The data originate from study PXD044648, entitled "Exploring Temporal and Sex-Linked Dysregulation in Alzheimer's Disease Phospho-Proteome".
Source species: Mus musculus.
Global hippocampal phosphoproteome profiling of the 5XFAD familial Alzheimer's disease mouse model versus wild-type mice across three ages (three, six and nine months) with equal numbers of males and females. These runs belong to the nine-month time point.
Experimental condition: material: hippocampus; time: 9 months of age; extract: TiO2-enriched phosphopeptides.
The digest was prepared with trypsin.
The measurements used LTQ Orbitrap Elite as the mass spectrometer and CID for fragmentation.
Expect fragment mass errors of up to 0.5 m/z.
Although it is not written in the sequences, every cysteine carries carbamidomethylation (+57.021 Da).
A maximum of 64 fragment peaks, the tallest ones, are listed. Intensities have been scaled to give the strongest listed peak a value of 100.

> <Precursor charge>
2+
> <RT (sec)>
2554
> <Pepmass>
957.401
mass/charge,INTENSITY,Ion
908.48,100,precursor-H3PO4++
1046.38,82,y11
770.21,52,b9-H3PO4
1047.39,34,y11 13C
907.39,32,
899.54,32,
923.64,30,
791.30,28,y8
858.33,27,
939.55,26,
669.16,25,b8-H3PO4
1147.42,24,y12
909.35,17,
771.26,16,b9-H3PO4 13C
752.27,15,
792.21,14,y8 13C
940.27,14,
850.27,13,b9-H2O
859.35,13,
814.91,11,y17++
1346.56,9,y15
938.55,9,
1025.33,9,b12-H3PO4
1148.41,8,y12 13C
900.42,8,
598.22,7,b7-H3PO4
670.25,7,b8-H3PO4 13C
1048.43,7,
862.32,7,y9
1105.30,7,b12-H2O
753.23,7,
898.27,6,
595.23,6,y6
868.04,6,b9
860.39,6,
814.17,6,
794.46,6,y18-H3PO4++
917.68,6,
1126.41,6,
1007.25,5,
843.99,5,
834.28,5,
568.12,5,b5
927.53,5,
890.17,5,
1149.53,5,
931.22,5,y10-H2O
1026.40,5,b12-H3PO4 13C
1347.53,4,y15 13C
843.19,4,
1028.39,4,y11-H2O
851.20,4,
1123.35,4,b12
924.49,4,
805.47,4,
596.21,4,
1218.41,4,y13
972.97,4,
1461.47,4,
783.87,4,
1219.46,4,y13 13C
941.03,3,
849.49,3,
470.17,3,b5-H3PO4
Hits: {"VEGS[+79.9663]N[+0.9840]GAATPSAPVCGSGSK": "90%"}
Modified residues: phosphorylation on S4 and deamidation on N5
Molecular formula: C73H121N22O34PS
Calculated monoisotopic mass: 1912.7874 Da
Source protein: SRC kinase signaling inhibitor 1 (Srcin1, Q9QWI6)
Position in protein: 667-686
Species: Mus musculus
Neutral mass: 1912.787 Da
Order not fixed by the main ion series: V1-G3, S4-N5, G6-A7, P10-S11, P13-V14, C15-K20